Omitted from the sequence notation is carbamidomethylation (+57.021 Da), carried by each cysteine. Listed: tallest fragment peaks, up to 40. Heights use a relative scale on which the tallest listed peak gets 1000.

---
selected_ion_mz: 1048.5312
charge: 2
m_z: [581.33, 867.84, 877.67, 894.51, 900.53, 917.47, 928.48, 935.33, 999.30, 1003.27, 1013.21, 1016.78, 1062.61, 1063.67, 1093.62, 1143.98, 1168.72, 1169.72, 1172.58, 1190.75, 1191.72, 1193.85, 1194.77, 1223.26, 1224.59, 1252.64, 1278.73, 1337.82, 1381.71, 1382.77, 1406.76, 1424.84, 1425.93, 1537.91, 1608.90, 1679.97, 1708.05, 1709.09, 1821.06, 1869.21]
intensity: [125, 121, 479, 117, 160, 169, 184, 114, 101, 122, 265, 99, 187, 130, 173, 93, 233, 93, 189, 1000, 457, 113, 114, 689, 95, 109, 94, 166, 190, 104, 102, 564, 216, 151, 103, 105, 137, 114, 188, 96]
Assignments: 1190.75: y11, 1424.84: y13, 877.67: y16^2, 1191.72: y11 M+1, 1425.93: y13 M+1, 1381.71: b13, 1821.06: b17, 1093.62: y10, 1337.82: y12, 1537.91: y14, 1708.05: b16, 935.33: y17^2, 1709.09: b16 M+1, 1382.77: b13 M+1, 1608.90: b15, 1406.76: y13-H2O, 999.30: y18^2, 1869.21: y17
First choice: VQDSEISFPAGVEVQVLEK with a sodium ion in place of a proton (+21.982 Da) (unlocalised)
Confidence: 0.90
Other contenders: none close
Observed mass: 2095.048 Da

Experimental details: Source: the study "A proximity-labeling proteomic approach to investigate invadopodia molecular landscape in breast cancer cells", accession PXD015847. The sample material stems from Homo sapiens. Experimental condition: strain: MDA-MB-231; material: cells; extract: avidin pulldown of biotinylated proteins. Protease: trypsin. Recorded on LTQ Orbitrap Velos. The fragment scans are low resolution (about ±0.5 m/z).